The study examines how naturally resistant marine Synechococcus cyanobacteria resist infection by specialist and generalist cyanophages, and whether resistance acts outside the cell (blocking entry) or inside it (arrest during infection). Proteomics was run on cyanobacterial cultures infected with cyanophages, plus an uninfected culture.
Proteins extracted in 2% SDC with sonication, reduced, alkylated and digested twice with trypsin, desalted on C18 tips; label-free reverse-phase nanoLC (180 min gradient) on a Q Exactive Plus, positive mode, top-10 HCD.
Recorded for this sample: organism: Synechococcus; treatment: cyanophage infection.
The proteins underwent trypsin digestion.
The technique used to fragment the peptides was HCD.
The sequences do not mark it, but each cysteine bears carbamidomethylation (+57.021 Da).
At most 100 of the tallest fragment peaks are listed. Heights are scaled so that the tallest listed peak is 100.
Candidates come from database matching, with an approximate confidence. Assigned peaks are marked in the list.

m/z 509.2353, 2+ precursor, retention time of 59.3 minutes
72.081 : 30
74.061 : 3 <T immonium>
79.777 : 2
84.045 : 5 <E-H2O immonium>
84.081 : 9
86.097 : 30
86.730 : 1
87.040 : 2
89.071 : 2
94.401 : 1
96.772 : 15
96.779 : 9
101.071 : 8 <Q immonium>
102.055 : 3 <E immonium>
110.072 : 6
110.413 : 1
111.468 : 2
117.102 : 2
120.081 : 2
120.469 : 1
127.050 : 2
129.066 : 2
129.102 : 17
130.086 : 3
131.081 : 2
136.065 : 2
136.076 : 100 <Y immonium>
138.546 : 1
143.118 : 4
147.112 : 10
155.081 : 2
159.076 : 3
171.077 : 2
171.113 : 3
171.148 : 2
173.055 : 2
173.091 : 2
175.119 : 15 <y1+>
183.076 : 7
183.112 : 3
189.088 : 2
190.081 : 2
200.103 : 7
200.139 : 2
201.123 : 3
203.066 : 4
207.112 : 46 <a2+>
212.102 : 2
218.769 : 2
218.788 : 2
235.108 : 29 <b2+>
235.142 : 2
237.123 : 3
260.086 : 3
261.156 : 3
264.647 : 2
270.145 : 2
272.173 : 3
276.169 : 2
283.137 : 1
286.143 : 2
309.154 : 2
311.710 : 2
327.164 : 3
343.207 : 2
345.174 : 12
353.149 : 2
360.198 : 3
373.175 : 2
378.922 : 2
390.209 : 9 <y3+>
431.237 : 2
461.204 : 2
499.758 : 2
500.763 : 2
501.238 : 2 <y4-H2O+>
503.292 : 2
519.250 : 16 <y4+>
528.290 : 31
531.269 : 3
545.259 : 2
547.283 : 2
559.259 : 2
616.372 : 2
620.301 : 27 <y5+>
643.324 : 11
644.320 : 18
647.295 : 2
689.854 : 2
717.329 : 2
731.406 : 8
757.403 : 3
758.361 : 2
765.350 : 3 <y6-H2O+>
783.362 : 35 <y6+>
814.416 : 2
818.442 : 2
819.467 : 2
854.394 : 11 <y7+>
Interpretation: YAYTESQR
Match probability: 0.99
Molecular formula: C44H64N12O16
Theoretical neutral mass: 1016.4563 Da
Explained intensity: 46%
Bond coverage: 6 of 7
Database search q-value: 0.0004
Precursor neutral mass: 1016.456 Da
Order not fixed by the main ion series: S6-Q7